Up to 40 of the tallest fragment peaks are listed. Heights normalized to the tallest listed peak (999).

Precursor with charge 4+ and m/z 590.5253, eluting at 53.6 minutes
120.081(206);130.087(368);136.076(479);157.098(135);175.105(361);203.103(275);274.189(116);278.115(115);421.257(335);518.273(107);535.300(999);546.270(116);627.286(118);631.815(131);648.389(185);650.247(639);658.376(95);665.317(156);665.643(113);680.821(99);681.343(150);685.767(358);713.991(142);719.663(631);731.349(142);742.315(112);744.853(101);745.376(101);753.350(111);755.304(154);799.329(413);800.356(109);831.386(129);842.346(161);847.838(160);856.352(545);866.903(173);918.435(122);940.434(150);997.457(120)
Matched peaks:
274.189 → y2
421.257 → y3
535.300 → y4
648.389 → y5
680.821 → y11^2+
731.349 → y12^2+
831.386 → y14^2+
866.903 → y15^2+
940.434 → y16^2+
997.457 → y17^2+
203.103 → b2
627.286 → b5
518.273 → y4-NH3
175.105 → a2
278.115 → YN internal
120.081 → imm(F)
136.076 → imm(Y)
Leading candidate: TTYNFAEATFDALNNLNFVR with a calcium ion in place of two protons (+37.947 Da) (unlocalised) - high, 90%

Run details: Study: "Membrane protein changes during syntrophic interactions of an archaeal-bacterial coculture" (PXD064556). Organisms in this study: Nitratidesulfovibrio vulgaris str. Hildenborough and Methanococcus maripaludis S2. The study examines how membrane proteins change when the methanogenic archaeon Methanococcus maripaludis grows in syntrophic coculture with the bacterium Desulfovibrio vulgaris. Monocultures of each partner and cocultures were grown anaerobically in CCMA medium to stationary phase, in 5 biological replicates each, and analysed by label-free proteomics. Peptides were generated by digestion with trypsin. Fragment spectra were generated by HCD and measured on Orbitrap Exploris 480.